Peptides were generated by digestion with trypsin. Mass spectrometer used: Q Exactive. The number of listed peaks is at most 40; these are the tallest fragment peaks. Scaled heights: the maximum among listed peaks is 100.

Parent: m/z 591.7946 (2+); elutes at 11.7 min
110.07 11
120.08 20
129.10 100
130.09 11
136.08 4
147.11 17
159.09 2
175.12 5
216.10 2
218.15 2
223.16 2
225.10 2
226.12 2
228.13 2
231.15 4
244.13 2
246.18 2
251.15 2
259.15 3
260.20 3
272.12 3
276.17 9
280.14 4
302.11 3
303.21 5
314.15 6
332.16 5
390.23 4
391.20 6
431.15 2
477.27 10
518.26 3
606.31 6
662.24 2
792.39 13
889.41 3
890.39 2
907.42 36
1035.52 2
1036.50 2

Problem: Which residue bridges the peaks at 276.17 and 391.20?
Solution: The two peaks differ by 115.03; this matches aspartate (D), residue mass 115.03.

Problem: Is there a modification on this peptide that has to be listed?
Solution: None.

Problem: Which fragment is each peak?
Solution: [(147.11, "y1 +K"), (246.18, "y2 +V"), (303.21, "y3 +G"), (390.23, "y4 +S"), (477.27, "y5 +S"), (606.31, "y6 +E"), (792.39, "y7 +W"), (907.42, "y8 +D"), (518.26, "y9 2+ +K"), (276.17, "b2 +FK"), (391.20, "b3 +D"), (129.10, "y1-H2O"), (130.09, "y1-NH3"), (889.41, "y8-H2O"), (890.39, "y8-NH3"), (259.15, "b2-NH3"), (244.13, "int. KD"), (302.11, "int. DW"), (431.15, "int. DWE"), (120.08, "imm F"), (159.09, "imm W")]

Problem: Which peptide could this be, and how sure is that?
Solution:
1. FKDWESSGVK (secure, 99%)

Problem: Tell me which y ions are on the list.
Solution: y1, y2, y3, y4, y5, y6, y7, y8 and y9.